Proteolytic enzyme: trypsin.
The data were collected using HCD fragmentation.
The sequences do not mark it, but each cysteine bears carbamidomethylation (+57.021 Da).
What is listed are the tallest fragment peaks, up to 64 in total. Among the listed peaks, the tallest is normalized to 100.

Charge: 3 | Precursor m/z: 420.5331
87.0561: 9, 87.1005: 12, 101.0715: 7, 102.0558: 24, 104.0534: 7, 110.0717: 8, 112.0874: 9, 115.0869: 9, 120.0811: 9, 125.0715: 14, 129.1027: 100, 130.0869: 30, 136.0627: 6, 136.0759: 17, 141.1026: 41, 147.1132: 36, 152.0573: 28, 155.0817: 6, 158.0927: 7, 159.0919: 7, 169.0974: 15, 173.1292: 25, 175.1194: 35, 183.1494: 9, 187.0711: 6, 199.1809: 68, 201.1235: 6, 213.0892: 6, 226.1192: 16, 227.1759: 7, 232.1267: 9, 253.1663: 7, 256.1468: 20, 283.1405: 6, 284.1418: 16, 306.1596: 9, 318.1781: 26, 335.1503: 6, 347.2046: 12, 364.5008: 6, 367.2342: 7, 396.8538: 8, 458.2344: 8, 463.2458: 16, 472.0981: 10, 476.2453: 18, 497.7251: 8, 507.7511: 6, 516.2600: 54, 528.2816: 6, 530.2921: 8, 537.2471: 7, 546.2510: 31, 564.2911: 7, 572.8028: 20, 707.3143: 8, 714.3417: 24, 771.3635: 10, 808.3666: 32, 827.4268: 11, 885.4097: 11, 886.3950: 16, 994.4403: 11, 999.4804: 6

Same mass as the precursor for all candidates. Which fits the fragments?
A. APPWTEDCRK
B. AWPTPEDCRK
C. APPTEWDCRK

Chosen: A (APPWTEDCRK).

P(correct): 99%
Fragment ions: imm(E) 102.0558, imm(R-17) 112.0874, y1-18 129.1027, y1-17 130.0869, a2 141.1026, y1 147.1132, imm(W) 159.0919, b2 169.0974, y3^2 232.1267, y8^3 364.5008, y9^3 396.8538, y3 463.2458, y7^2 497.7251, y8-18^2 537.2471, y8^2 546.2510, y5 707.3143, y6 808.3666, y7 994.4403